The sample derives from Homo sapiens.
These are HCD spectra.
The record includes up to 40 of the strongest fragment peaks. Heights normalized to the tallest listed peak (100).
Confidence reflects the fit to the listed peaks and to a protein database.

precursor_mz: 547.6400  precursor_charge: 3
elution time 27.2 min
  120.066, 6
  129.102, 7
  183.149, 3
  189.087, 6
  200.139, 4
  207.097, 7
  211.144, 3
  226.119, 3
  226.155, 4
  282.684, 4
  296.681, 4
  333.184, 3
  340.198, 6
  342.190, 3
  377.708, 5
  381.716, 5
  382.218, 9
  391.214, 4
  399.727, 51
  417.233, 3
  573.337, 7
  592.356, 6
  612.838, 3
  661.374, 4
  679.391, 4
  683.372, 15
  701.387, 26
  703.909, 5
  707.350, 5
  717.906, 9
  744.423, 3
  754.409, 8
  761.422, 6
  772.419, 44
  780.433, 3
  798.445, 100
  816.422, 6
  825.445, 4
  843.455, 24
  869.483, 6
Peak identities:
- y1, 120.066
- y2, 207.097
- y4, 417.233
- y5, 573.337
- y7, 798.445
- y7++, 399.727
- y8, 869.483
- b2, 226.155
- b7, 701.387
- b8, 772.419
- b9, 843.455
- b12++, 612.838
- b14++, 717.906
- b15++, 761.422
- y2-H2O, 189.087
- y7-H2O, 780.433
- y7-NH3++, 391.214
- b7-H2O, 683.372
- b7-H2O++, 342.190
- b8-H2O, 754.409
- b8-H2O++, 377.708
- b9-H2O, 825.445
- a8, 744.423
- PL-CO internal, 183.149
- PL internal, 211.144
- PQ internal, 226.119
- PQR internal, 382.218
- PQRPI internal, 592.356
- PQRPIS internal, 679.391
Putative IDs:
#1 KPLTSSSAAPQRPIST - 0.99
Molecular formula: C70H121N21O24; Error: +5.4 ppm; Explained intensity: 88%; Bond coverage: 8 of 15; Protein match: Microtubule-associated protein RP/EB family member 1 (MAPRE1, Q15691); Residues: 151-166; Residues whose order the peaks leave open: K1-P2, L3-S7, P10-Q11, P13-I14